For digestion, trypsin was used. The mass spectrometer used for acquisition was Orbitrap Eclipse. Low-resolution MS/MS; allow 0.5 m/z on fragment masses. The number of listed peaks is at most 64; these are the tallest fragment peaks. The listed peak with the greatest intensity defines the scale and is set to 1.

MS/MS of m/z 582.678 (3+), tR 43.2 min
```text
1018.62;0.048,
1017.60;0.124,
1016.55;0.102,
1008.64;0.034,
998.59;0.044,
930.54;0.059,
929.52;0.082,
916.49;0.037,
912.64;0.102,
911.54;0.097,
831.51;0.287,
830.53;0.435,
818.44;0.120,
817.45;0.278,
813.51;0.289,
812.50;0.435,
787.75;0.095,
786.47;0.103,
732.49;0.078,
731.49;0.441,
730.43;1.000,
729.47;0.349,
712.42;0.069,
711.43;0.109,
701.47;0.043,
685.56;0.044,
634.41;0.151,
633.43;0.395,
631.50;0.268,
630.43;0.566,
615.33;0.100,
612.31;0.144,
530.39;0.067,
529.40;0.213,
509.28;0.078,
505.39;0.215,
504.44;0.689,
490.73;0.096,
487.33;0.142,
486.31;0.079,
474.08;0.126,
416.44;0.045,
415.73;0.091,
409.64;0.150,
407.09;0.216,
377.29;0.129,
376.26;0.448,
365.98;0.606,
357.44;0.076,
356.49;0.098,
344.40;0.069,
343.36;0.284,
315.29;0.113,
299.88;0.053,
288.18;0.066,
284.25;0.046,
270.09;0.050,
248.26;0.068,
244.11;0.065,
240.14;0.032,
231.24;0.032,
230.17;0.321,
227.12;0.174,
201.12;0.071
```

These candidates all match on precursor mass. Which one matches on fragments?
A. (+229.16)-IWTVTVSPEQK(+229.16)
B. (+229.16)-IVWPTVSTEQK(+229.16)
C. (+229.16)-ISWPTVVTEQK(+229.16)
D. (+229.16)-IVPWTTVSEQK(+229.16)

Candidate A: (+229.16)-IWTVTVSPEQK(+229.16).

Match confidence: almost certain, 99%
Fragment annotation:
mz,ion
376.26,y1
504.44,y2
633.43,y3
730.43,y4
365.98,y4^2
817.45,y5
409.64,y5^2
916.49,y6
1017.60,y7
343.36,b1
529.40,b2
630.43,b3
729.47,b4
830.53,b5
415.73,b5^2
929.52,b6
1016.55,b7
486.31,y2-18
487.33,y2-17
615.33,y3-18
612.31,b3-18
711.43,b4-18
812.50,b5-18
998.59,b7-18
315.29,a1
701.47,a4
377.29,y1 13C
505.39,y2 13C
530.39,b2 13C
631.50,b3 13C
634.41,y3 13C
731.49,y4 13C
813.51,b5-18 13C
818.44,y5 13C
831.51,b5 13C
930.54,b6 13C
1018.62,y7 13C